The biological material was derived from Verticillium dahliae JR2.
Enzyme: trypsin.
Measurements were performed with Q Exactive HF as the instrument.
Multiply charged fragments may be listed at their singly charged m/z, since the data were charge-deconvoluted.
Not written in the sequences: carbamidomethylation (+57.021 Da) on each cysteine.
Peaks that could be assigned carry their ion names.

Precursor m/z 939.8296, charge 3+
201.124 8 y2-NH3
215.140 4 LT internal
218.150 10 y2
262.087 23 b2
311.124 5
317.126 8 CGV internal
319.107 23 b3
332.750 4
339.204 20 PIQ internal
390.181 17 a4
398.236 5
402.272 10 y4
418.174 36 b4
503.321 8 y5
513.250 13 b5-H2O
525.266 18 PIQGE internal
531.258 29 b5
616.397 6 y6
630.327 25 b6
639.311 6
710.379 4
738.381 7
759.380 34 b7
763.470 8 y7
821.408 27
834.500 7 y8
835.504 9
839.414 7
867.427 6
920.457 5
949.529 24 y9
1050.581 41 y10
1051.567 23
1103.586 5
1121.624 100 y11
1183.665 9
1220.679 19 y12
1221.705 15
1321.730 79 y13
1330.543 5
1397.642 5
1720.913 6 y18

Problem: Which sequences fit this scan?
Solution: TCGVIVEPIQGEGGVTVATDAFLTALAK
Probability: 99%

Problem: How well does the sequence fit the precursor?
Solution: +1.4 ppm, based on a calculated m/z of 939.8283.

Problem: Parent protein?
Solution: acetylornithine transaminase (BJF96_g3905, A0AA45AMX7), residues 238 to 265; it is shared, with other genes numbering 1.